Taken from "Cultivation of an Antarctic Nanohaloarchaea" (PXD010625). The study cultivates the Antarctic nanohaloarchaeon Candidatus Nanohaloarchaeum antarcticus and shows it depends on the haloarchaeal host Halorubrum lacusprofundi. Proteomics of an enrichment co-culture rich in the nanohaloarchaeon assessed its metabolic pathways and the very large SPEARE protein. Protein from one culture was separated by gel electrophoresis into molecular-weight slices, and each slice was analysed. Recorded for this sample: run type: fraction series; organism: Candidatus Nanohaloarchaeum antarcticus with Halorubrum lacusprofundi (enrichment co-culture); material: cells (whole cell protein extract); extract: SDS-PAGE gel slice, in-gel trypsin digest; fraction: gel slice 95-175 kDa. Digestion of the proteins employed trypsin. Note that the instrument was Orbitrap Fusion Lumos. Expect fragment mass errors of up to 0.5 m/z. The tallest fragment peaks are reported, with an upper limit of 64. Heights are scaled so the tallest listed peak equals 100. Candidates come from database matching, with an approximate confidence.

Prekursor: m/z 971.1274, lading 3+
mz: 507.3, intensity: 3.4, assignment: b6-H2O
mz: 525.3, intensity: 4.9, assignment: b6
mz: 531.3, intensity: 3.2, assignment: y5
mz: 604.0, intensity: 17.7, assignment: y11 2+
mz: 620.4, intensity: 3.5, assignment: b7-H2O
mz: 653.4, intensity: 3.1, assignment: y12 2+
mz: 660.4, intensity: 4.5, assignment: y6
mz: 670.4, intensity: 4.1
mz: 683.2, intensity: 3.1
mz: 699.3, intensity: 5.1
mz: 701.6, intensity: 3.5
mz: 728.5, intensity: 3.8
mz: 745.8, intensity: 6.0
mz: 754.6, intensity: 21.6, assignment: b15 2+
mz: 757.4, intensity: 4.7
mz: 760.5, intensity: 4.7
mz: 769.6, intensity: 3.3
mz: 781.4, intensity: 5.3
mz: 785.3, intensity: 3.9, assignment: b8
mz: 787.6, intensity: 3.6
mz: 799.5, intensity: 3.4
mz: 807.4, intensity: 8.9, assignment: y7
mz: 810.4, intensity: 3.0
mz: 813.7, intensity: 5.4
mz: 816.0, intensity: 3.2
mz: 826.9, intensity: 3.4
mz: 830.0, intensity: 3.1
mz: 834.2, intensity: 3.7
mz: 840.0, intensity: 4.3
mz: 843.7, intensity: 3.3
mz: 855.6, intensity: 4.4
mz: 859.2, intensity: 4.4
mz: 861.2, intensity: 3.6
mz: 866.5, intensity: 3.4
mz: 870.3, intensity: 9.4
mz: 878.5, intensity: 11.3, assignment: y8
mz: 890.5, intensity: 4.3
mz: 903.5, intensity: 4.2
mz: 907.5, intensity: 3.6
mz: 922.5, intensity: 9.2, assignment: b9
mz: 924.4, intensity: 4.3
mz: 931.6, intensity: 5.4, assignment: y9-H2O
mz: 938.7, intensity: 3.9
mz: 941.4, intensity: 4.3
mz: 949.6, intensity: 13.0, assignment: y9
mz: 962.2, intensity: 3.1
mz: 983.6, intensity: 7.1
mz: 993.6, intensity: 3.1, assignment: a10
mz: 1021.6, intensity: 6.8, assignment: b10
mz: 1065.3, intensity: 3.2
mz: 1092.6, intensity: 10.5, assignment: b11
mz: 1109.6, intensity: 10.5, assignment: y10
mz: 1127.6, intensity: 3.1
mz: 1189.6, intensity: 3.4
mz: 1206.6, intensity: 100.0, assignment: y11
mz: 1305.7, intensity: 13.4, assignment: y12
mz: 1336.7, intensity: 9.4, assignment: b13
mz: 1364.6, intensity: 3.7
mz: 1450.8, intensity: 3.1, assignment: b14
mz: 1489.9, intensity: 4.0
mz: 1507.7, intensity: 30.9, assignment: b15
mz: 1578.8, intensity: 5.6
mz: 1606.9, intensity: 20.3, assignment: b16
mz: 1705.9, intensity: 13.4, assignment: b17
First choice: (-17.03)-QTGGPTIFHVADENGVVPC(+57.02)AAFEEAGVR [0.99]
Mods: cyclisation to pyroglutamate on the N-terminus and carbamidomethylation on C19; Calculated mass: 2910.3607 Da; Explained intensity: 67%; Bond coverage: 16 of 27